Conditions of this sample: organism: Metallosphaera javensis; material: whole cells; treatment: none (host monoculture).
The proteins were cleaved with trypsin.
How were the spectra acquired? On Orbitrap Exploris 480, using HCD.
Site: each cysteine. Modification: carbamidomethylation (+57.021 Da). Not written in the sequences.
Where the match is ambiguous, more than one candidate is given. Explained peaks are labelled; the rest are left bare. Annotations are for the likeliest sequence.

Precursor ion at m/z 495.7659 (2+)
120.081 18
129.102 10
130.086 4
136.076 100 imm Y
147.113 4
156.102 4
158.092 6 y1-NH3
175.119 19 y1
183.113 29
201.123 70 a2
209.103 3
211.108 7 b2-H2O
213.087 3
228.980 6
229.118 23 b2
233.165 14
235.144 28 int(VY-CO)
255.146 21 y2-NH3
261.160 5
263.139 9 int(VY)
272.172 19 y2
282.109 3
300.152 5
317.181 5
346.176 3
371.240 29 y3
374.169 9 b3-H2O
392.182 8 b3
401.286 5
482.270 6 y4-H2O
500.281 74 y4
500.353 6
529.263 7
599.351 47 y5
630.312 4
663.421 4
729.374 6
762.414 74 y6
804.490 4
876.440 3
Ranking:
  EVYVEVPR - 99%
Formula: C45H71N11O14 | Calculated mass: 989.5182 Da | Mass error: -1.0 ppm | Explained intensity: 78% | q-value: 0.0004 | Order not shown by the fragments: E1-V2